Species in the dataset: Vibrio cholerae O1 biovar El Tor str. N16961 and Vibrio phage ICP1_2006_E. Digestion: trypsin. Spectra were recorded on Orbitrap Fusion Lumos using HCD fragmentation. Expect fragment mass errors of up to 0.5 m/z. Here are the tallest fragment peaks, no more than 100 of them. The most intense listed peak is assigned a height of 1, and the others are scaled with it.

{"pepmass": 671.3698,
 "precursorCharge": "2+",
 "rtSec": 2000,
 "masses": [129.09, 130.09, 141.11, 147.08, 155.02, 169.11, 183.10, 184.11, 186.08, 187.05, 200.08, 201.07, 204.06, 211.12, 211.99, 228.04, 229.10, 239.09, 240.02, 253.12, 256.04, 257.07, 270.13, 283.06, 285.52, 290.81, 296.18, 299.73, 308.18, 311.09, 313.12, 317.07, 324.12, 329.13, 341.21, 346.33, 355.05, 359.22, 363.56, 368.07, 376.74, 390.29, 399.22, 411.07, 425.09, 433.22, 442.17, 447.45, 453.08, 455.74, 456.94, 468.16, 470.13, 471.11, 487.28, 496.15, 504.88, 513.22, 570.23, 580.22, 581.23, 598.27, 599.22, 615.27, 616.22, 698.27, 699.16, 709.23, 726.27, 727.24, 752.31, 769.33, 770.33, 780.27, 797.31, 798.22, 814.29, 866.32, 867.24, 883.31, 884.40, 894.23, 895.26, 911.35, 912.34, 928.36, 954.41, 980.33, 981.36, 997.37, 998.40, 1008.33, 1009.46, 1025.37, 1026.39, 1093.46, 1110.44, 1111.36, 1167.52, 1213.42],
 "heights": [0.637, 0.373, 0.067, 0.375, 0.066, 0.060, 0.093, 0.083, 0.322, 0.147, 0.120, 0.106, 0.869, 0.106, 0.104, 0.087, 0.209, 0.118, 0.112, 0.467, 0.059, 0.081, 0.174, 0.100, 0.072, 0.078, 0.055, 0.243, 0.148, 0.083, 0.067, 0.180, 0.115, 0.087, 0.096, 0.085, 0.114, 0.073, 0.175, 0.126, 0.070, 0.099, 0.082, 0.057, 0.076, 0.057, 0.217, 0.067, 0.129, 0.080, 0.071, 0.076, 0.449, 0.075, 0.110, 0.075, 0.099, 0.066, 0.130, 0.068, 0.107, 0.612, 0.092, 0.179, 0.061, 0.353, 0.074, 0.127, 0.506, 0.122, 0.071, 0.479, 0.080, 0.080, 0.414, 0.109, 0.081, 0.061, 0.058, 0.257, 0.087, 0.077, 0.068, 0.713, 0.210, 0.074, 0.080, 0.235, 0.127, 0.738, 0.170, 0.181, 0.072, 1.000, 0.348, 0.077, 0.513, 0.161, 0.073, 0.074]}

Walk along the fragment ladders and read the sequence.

Precursor (2+) at m/z 671.3698: neutral mass 1340.725 Da.

y-ion series, C-terminus onward, starting at 19.018 (water plus a proton):
y1 147.08: +128.06 = K/Q
y2 204.06: +56.98 = G
y3 317.07: +113.01 = L/I
Final y -> MH+: 1024.66 = an unassigned stretch

Take a proton (1.007) as the start and read the b series from the N-terminus:
b2 270.13: +269.12 = a gap, perhaps L/I + R
b3 341.21: +71.08 = A
b4 470.13: +128.92 = E
b5 598.27: +128.14 = K/Q
b6 726.27: +128.00 = K/Q
b7 797.31: +71.04 = A
b8 911.35: +114.04 = N
b9 1025.37: +114.02 = N
Between the last b ion and the whole peptide (MH+ - H2O): 298.35 = an unassigned stretch

Result: {269.12}AE(K/Q)(K/Q)ANNLG(K/Q), incomplete where a mass is shown. L = Leu or Ile.

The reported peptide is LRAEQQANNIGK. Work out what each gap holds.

269.12: LR, 269.185 by calculation
Whole peptide: calculated 1340.716 Da, measured 1340.725.

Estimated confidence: very high, 99%
Fragment annotation:
- b9, 1025.37
- y2, 204.06
- b8, 911.35
- y1-H2O, 129.09
- b5, 598.27
- b6, 726.27
- b2-NH3, 253.12
- b4, 470.13
- b7, 797.31
- y1, 147.08
- b9 iso1, 1026.39
- y2-H2O, 186.08
- a4, 442.17
- b8 iso1, 912.34
- b9-NH3, 1008.33
- y3, 317.07
- b2, 270.13
- a5, 570.23
- b4-NH3, 453.08
- b6-NH3, 709.23
- b3-NH3, 324.12
- b7 iso1, 798.22
- b5-NH3, 581.23
- b3, 341.21
- b7 2+, 399.22
- b7-NH3, 780.27
- b4 iso1, 471.11
- a11, 1167.52
- b9-NH3 iso1, 1009.46
- b5-H2O, 580.22
- a3, 313.12